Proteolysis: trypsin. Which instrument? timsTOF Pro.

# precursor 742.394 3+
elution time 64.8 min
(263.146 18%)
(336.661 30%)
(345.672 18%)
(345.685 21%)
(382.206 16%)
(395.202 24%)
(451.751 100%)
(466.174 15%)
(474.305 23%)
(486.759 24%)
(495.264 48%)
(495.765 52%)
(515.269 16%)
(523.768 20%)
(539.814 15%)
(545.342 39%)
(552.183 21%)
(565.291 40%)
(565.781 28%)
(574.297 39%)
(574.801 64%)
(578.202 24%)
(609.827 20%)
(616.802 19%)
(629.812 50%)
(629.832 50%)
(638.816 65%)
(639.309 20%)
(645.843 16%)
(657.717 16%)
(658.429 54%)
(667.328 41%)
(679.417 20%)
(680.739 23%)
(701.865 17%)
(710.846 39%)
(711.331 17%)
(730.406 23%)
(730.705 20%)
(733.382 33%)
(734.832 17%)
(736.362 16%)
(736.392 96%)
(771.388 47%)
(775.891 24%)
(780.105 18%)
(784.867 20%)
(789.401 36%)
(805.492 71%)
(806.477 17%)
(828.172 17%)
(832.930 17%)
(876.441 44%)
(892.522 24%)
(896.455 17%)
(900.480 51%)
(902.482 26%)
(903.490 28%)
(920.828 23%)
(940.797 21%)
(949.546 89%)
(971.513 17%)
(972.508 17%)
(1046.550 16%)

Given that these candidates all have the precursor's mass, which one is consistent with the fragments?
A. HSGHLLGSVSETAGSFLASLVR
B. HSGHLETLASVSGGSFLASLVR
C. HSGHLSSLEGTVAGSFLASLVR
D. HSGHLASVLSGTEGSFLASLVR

D, that is, HSGHLASVLSGTEGSFLASLVR.

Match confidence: 99%
Fragment annotation: 474.305 [y4], 545.342 [y5], 658.429 [y6], 805.492 [y7], 892.522 [y8], 949.546 [y9], 345.672 [b7++], 789.401 [b8], 395.202 [b8++], 902.482 [b9], 451.751 [b9++], 495.264 [b10++], 1046.550 [b11], 523.768 [b11++], 574.297 [b12++], 638.816 [b13++], 667.328 [b14++], 710.846 [b15++], 876.441 [b18++], 609.827 [y12-H2O++], 336.661 [b7-H2O++], 771.388 [b8-H2O], 971.513 [b10-H2O], 565.291 [b12-H2O++], 629.812 [b13-H2O++], 736.392 [prec-H2O+++], 495.765 [b10++ isotope], 903.490 [b9 isotope], 972.508 [b10-H2O isotope]